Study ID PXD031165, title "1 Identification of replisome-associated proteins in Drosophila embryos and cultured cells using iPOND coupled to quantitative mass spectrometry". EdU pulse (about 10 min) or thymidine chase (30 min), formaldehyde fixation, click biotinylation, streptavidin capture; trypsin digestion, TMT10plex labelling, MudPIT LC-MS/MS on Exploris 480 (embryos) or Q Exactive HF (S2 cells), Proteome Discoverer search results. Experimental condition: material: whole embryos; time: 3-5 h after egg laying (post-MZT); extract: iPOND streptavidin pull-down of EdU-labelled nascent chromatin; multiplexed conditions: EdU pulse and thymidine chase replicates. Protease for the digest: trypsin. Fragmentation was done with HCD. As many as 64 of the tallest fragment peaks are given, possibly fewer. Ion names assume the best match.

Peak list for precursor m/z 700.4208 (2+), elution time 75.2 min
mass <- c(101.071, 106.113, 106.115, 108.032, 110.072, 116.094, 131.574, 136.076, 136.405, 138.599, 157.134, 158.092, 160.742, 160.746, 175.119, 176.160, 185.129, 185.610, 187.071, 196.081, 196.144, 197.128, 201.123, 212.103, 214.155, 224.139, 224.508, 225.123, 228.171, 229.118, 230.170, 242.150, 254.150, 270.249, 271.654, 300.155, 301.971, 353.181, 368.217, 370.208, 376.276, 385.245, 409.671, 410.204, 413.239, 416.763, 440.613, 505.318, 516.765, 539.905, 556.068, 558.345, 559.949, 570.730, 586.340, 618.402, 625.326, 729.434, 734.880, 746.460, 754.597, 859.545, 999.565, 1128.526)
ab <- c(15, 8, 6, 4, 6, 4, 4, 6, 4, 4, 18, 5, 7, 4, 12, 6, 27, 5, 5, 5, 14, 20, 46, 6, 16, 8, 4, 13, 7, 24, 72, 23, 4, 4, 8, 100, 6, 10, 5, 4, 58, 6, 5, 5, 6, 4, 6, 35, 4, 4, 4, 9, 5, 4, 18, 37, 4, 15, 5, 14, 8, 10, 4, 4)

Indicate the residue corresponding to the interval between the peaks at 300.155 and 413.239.
Observed 113.084, residue mass 113.084, matched to leucine or isoleucine (L/I).

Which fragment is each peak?
376.276 is y1; 505.318 is y2; 618.402 is y3; 746.460 is y4; 859.545 is y5; 185.129 is b2; 300.155 is b3; 413.239 is b4; 729.434 is y4-NH3; 157.134 is a2; 385.245 is a4; 370.208 is internal-QLQ; 101.071 is immonium Q; 230.170 is intact tag

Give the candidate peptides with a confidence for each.
- IADIQLQLEK[+229.1629] (confident)

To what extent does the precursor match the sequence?
theoretical_mz=700.4215; error=-1.1 ppm.

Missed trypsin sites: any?
No.

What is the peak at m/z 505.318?
The identity of the m/z 505.318 peak is y2: the last 2 residues (EK), charge 1+.

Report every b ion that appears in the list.
b2, b3 and b4.